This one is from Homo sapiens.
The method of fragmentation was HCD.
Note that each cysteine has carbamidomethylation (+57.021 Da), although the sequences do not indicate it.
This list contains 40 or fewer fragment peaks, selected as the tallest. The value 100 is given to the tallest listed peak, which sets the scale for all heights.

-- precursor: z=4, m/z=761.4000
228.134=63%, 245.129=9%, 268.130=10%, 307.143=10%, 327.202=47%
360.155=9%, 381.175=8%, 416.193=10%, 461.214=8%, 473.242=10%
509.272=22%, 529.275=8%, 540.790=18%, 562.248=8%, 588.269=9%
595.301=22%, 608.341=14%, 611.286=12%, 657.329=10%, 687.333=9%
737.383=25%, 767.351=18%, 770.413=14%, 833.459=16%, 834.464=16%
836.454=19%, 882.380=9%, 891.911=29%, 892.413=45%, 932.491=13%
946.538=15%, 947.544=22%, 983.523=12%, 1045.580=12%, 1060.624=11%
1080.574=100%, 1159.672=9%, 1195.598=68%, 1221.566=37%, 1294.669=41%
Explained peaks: 509.272 = y5, 608.341 = y6, 737.383 = y7, 836.454 = y8, 983.523 = y9, 1080.574 = y10, 540.790 = y10(2+), 1195.598 = y11, 1294.669 = y12, 770.413 = b7-17, 327.202 = internal NLV, 360.155 = internal DPF, 473.242 = internal PFVE
ID: NVKQIFGFESN[Deamidated]KKNLVDPFVEVSFAGK, probability 35%; NVKQIFGFESNKKN[Deamidated]LVDPFVEVSFAGK, probability 20%; NVKQ[Deamidated]IFGFESNKKNLVDPFVEVSFAGK, probability 15%; N[Deamidated]VKQIFGFESNKKNLVDPFVEVSFAGK, probability 10%